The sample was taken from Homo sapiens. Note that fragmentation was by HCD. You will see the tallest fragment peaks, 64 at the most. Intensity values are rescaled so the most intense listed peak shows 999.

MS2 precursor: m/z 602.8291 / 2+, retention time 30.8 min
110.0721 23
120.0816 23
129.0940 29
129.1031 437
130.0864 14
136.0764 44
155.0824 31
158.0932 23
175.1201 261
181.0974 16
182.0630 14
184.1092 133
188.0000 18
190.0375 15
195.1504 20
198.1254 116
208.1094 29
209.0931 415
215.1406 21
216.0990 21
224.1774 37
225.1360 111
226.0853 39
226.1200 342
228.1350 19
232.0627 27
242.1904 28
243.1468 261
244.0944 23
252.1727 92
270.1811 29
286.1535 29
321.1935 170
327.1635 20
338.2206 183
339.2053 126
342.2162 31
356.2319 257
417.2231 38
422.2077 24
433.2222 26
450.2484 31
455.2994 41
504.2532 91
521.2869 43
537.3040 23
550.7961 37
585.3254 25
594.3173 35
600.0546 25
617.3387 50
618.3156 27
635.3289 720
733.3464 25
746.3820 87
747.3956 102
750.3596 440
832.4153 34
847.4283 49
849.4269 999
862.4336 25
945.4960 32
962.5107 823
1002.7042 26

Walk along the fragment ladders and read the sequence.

The precursor's neutral mass is 1203.644 Da, given m/z 602.8291 and charge 2+.

From a start of water plus a proton (19.018), the y ions read from the C-terminal end:
y1 175.1201: +156.1023 = R
y3 450.2484: +275.1283 = a gap consistent with F + Q, or K + M(+15.99)
y4 521.2869: +71.0385 = A
y5 635.3289: +114.0420 = N
y6 750.3596: +115.0307 = D
y7 849.4269: +99.0673 = V
y8 962.5107: +113.0838 = L/I
MH+ minus the last y ion: 242.14 = a gap consistent with E + L/I, or K + N

The b series is read from the N-terminus and starts from a proton (1.007):
b2 243.1468: +242.1395 = a gap consistent with E + L/I, or K + N
b3 356.2319: +113.0851 = L/I
b4 455.2994: +99.0675 = V

Combined: [242.1395 Da]LVDNA[275.1283 Da]R. These steps give only the mass of each gap. L is written for L/I.

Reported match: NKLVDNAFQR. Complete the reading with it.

242.1395 Da is NK, whose residues add up to 242.138.
275.1283 Da is FQ, whose residues add up to 275.127.
Peptide mass: 1203.636 Da (calculated).

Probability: 99%
Fragment annotation:
* 175.1201 = y1
* 450.2484 = y3
* 521.2869 = y4
* 635.3289 = y5
* 750.3596 = y6
* 849.4269 = y7
* 962.5107 = y8
* 243.1468 = b2
* 356.2319 = b3
* 455.2994 = b4
* 158.0932 = y1-NH3
* 286.1535 = y2-NH3
* 433.2222 = y3-NH3
* 225.1360 = b2-H2O
* 226.1200 = b2-NH3
* 338.2206 = b3-H2O
* 339.2053 = b3-NH3
* 594.3173 = precursor-NH3^2+
* 242.1904 = internal-KL
* 120.0816 = imm F